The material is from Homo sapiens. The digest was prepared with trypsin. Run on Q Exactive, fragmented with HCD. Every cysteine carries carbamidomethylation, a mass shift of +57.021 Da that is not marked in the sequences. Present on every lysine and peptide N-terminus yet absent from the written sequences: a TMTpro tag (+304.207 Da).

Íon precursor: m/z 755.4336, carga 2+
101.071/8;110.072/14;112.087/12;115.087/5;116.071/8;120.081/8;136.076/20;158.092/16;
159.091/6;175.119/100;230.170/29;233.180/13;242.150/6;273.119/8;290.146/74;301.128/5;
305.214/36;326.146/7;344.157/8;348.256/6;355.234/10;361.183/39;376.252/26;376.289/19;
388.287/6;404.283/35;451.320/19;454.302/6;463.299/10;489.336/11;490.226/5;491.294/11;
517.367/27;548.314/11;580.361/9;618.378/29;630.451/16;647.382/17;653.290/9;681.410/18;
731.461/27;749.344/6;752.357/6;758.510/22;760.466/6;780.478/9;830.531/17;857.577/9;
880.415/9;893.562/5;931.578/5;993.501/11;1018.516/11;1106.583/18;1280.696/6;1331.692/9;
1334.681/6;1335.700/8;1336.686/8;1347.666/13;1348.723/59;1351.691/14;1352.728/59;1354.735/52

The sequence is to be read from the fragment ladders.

The precursor's neutral mass is 1508.853 Da, given m/z 755.4336 and charge 2+.

y series, reading in from the C-terminus, initial value water plus a proton (19.018):
y1 175.119: +156.101 = R
y? 361.183: +186.064 = a gap that may be W, or A + D, or E + G (this step gives no order)
y? 490.226: +129.043 = E
y? 653.290: +163.064 = Y
y? 752.357: +99.067 = V
y? 880.415: +128.058 = Q
y? 993.501: +113.086 = L/I
y? 1106.583: +113.082 = L/I
Mass difference, last y ion to MH+: 403.28 = V with the terminal +304.21

Here is the b series, read from the N-terminus and starting from a proton (1.007):
b1 404.283: +403.276 = V with the terminal +304.21
b2 517.367: +113.084 = L/I
b3 630.451: +113.084 = L/I
b4 758.510: +128.059 = Q
b5 857.577: +99.067 = V

That gives VLLQVYE<186.064>R; these steps do not settle the rest. L stands for leucine or isoleucine, which have the same mass.

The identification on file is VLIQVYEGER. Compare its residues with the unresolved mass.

Gap 186.064 -> GE (186.064)
Peptide mass: 1508.852 Da (calculated).

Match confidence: confident
Fragment annotation:
Q immonium 101.071
R-NH3 immonium 112.087
Y immonium 136.076
y1-NH3 158.092
y1 175.119
cleaved tag 305.214
y3-NH3 344.157
int(LIQ) 355.234
y3 361.183
a1 376.289
b1 404.283
int(LIQV) 454.302
y4 490.226
b2 517.367
b3 630.451
y5 653.290
y6 752.357
b4 758.510
b5 857.577
y7 880.415
y8 993.501
y9 1106.583